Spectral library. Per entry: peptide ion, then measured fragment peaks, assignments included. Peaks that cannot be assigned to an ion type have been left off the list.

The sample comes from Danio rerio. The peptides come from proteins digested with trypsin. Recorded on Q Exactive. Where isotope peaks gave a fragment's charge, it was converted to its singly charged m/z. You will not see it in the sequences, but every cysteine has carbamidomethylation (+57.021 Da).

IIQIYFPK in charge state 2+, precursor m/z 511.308
101.0713 Th, 214 <immonium Q>
101.1077 Th, 35 <immonium K>
120.0809 Th, 545 <immonium F>
129.1022 Th, 268 <y1-18>
130.0863 Th, 104 <y1-17>
136.0756 Th, 630 <immonium Y>
147.1127 Th, 254 <y1>
199.1803 Th, 1000 <a2>
214.1550 Th, 128 <internal IQ-28>
217.1334 Th, 31 <internal FP-28>
226.1546 Th, 152 <y2-18>
227.1752 Th, 171 <b2>
242.1496 Th, 264 <internal IQ>
244.1653 Th, 922 <y2>
245.1275 Th, 31 <internal FP>
249.1591 Th, 102 <internal IY-28>
277.1539 Th, 76 <internal IY>
355.2332 Th, 110 <b3>
391.2332 Th, 290 <y3>
405.2127 Th, 228 <internal QIY>
424.2212 Th, 20 <internal IYF>
552.2811 Th, 71 <internal QIYF>
554.2979 Th, 192 <y4>
667.3820 Th, 211 <y5>
778.4134 Th, 224 <y6-17>
795.4379 Th, 427 <y6>
908.5244 Th, 104 <y7>
Match probability: 0.99

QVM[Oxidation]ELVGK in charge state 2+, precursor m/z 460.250
101.0710 Th, 72 <a1>
101.1077 Th, 56 <immonium K>
102.0553 Th, 212 <immonium E>
129.1022 Th, 747 <y1-18>
130.0863 Th, 372 <y1-17>
147.1127 Th, 567 <y1>
186.1231 Th, 210 <y2-18>
187.1076 Th, 73 <y2-17>
200.1380 Th, 253 <a2>
204.1341 Th, 1000 <y2>
210.1236 Th, 49 <b2-18>
211.1077 Th, 68 <b2-17>
228.1337 Th, 53 <b2>
270.1808 Th, 54 <internal LVG>
303.2025 Th, 345 <y3>
346.6867 Th, 45 <y6(2+)>
357.1595 Th, 32 <b3-18>
358.1430 Th, 298 <b3-17>
390.1686 Th, 86 <internal M[Oxidation]EL>
416.2871 Th, 212 <y4>
486.2010 Th, 78 <b4-18>
487.1879 Th, 303 <b4-17>
489.2393 Th, 25 <internal VM[Oxidation]EL>
527.3151 Th, 47 <y5-18>
545.3259 Th, 127 <y5>
599.2809 Th, 146 <b5-18>
628.3664 Th, 333 <y6-64>
692.3630 Th, 221 <y6>
698.3573 Th, 41 <b6-18>
Match probability: 0.99

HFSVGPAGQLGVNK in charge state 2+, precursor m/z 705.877
101.0713 Th, 130 <immonium Q>
110.0715 Th, 1000 <immonium H>
120.0810 Th, 522 <immonium F>
129.1025 Th, 894 <y1-18>
130.0866 Th, 255 <y1-17>
147.1127 Th, 639 <y1>
244.1297 Th, 68 <y2-17>
257.1387 Th, 441 <a2>
261.1570 Th, 203 <y2>
285.1345 Th, 582 <b2>
348.6783 Th, 86 <b7(2+)>
354.1546 Th, 65 <b3-18>
372.1665 Th, 50 <b3>
417.2458 Th, 107 <y4>
530.3336 Th, 72 <y5>
696.3423 Th, 98 <b7>
697.3510 Th, 108 <precursor-17(2+)>
940.5190 Th, 73 <y10>
1126.6162 Th, 255 <y12>
Match probability: 0.99

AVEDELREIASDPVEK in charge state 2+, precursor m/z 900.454
129.1022 Th, 63 <y1-18>
130.0861 Th, 41 <y1-17>
143.1177 Th, 36 <a2>
147.1127 Th, 75 <y1>
169.1335 Th, 44 <internal PV-28>
171.1127 Th, 34 <b2>
197.1283 Th, 44 <internal PV>
258.1447 Th, 151 <y2-18>
276.1553 Th, 159 <y2>
326.1711 Th, 71 <internal PVE>
375.2227 Th, 17 <y3>
454.2651 Th, 17 <y4-18>
472.2762 Th, 410 <y4>
587.3030 Th, 12 <y5>
674.3359 Th, 18 <y6>
745.3716 Th, 27 <y7>
785.4183 Th, 10 <a7>
813.4088 Th, 17 <b7>
914.4596 Th, 21 <a8>
942.4507 Th, 23 <b8>
1055.5352 Th, 48 <b9>
1126.5706 Th, 41 <b10>
1213.6053 Th, 25 <b11>
1310.6237 Th, 11 <b12-18>
1328.6307 Th, 604 <b12>
1385.7241 Th, 38 <y12>
1496.7607 Th, 31 <a14>
1500.7563 Th, 22 <y13>
1524.7570 Th, 61 <b14>
1653.8052 Th, 37 <b15>
1799.8993 Th, 1000 <precursor>
Match probability: 0.99

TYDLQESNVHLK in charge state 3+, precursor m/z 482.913
101.0713 Th, 262 <immonium Q>
102.0553 Th, 157 <immonium E>
110.0718 Th, 367 <immonium H>
129.1023 Th, 483 <y1-18>
130.0864 Th, 177 <y1-17>
136.0758 Th, 521 <immonium Y>
147.1126 Th, 355 <y1>
201.1232 Th, 521 <internal DL-28>
229.1176 Th, 83 <internal DL>
237.1229 Th, 1000 <a2>
240.0968 Th, 23 <internal QE-18>
242.1490 Th, 73 <internal LQ>
247.1095 Th, 24 <b2-18>
251.1502 Th, 55 <internal HL>
258.1080 Th, 56 <internal QE>
260.1972 Th, 93 <y2>
265.1185 Th, 119 <b2>
357.1759 Th, 27 <internal DLQ>
380.1457 Th, 150 <b3>
397.2536 Th, 113 <y3>
496.3221 Th, 74 <y4>
610.3609 Th, 50 <y5>
697.3992 Th, 159 <y6>
826.4393 Th, 214 <y7>
936.4849 Th, 227 <y8-18>
937.4652 Th, 124 <y8-17>
Match probability: 0.99